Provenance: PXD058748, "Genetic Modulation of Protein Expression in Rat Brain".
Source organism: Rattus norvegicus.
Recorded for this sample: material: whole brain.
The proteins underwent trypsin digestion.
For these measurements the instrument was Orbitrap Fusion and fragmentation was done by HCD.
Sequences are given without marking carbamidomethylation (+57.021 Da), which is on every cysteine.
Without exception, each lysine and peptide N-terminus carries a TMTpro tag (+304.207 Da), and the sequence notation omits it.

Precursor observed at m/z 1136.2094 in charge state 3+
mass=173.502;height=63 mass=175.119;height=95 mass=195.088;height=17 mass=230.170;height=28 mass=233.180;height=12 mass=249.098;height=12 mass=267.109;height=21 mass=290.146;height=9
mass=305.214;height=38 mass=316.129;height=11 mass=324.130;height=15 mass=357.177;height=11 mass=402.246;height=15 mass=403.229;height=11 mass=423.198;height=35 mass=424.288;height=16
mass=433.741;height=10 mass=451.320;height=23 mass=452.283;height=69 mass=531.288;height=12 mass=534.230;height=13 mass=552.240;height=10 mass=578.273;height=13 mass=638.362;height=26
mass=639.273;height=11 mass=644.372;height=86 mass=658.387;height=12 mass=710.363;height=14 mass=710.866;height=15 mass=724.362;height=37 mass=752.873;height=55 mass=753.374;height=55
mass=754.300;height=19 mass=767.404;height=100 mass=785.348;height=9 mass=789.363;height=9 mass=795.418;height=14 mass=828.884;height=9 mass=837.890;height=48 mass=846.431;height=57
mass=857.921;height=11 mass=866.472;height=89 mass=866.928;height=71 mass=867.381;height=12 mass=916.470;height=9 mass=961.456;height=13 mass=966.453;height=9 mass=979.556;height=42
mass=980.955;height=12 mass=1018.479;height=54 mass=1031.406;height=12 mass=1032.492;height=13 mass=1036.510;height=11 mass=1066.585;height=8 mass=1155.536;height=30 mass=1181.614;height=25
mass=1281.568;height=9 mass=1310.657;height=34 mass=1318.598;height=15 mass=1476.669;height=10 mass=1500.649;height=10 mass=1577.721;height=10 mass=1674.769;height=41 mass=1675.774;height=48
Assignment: FWEVISDEHGIDPTGTYHGDSDLQLDR, 99%
Monoisotopic mass: 3405.6074 Da | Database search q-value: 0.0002 | Protein match: Tubulin beta-5 chain (Tubb5, P69897) | Protein positions: 20-46 | Taxon: Rattus norvegicus | Measured neutral mass: 3405.606 Da
What each peak is: [(175.119, "y1"), (195.088, "HG internal"), (249.098, "EH-H2O internal"), (267.109, "EH internal"), (290.146, "y2"), (305.214, "intact tag"), (316.129, "WE internal"), (324.130, "EHG internal"), (357.177, "DLQ internal"), (403.229, "y3"), (423.198, "HGID internal"), (424.288, "a1"), (452.283, "b1"), (531.288, "y4"), (578.273, "y10++"), (638.362, "b2"), (644.372, "y5"), (724.362, "b9++"), (752.873, "b10++"), (753.374, "b10++ isotope"), (767.404, "b3"), (789.363, "y14++"), (828.884, "y15-H2O++"), (837.890, "y15++"), (846.431, "y7"), (857.921, "b12-H2O++"), (866.472, "b4"), (866.928, "b12++"), (961.456, "y8"), (979.556, "b5"), (1018.479, "y9"), (1066.585, "b6"), (1155.536, "y10"), (1181.614, "b7"), (1310.657, "b8"), (1318.598, "y11"), (1476.669, "y13"), (1577.721, "y14"), (1674.769, "y15"), (1675.774, "y15 isotope")]